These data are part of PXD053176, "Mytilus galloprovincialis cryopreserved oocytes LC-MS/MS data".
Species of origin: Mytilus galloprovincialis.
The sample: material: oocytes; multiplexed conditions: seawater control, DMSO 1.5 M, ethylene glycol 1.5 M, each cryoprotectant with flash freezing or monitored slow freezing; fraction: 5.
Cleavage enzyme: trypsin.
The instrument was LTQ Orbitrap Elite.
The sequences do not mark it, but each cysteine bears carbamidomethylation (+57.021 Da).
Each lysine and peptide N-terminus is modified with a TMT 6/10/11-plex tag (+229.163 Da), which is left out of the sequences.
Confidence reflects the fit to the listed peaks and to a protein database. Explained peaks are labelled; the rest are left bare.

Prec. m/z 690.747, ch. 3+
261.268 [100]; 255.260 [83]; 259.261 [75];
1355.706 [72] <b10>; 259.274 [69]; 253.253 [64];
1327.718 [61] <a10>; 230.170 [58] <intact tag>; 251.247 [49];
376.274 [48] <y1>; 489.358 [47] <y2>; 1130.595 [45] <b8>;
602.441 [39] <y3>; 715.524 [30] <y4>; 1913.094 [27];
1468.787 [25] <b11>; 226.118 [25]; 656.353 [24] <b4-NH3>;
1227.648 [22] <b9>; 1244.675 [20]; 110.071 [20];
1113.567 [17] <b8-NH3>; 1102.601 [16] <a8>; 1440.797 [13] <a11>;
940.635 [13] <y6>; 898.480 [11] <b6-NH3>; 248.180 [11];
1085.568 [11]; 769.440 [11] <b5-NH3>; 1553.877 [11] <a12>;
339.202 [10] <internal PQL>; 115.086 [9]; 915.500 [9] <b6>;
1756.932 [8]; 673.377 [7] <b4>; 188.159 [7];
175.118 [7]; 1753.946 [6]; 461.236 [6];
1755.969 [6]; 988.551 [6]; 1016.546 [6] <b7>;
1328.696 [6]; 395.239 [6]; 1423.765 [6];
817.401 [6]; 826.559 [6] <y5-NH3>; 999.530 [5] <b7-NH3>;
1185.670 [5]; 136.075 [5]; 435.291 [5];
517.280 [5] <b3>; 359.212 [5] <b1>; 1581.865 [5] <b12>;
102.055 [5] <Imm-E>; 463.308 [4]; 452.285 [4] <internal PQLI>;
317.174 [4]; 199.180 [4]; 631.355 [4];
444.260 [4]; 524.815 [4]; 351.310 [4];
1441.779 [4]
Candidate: EGTRLETNPQLIIK
Confidence: high
PTMs: only the fixed ones
Formula: C86[13C]8H162N22[15N]2O27
Calculated monoisotopic mass: 2069.2250 Da
Backbone bonds with an ion: 11 of 13
Observed mass: 2069.219 Da